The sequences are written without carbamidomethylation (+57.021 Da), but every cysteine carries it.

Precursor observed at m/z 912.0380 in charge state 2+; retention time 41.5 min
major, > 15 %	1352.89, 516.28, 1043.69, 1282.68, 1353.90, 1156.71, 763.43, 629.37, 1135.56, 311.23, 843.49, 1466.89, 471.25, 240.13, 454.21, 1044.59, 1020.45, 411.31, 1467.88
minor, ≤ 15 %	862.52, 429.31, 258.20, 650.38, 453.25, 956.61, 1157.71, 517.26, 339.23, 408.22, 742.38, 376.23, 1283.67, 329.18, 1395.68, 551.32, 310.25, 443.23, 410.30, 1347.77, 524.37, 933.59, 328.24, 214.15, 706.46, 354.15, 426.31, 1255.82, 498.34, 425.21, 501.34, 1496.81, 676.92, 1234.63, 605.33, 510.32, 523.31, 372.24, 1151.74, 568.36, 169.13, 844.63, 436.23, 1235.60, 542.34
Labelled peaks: 240.13 is b3-H2O; 258.20 is b3; 329.18 is a4; 339.23 is b4-H2O; 443.23 is a5; 453.25 is b5-H2O; 454.21 is b5-NH3; 471.25 is b5; 498.34 is y5-H2O; 516.28 is y5; 517.26 is y5 isotope; 551.32 is b6-NH3; 568.36 is b6; 629.37 is y6; 650.38 is b7-NH3; 676.92 is y13++; 742.38 is y7; 763.43 is b8-NH3; 843.49 is y8; 844.63 is y8 isotope; 862.52 is y17++; 956.61 is y9; 1043.69 is y10; 1044.59 is y10 isotope; 1156.71 is y11; 1157.71 is y11 isotope; 1255.82 is y12; 1352.89 is y13; 1353.90 is y13 isotope; 1466.89 is y14; 1467.88 is y14 isotope
Assignment: VGTVNPVISLTILPTNGK (near certain)
Mods: none
Calculated mass: 1822.0564 Da
Intensity explained: 65%
Cleavages seen: 12 of 17
From protein: peptidylprolyl isomerase (Nmar_0007, A9A4Z8)
Location: 263-280
Measured neutral mass: 1822.061 Da

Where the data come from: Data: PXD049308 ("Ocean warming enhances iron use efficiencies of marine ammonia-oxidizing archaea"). Biological source: Nitrosopumilus maritimus SCM1. Experimental condition: strain: SCM1; material: whole cells; medium: trace metal clean medium with 1 mM ammonia. Proteolysis was carried out with trypsin. Instrument for these spectra: Orbitrap Fusion. MS2 resolution: low (0.5 m/z tolerance).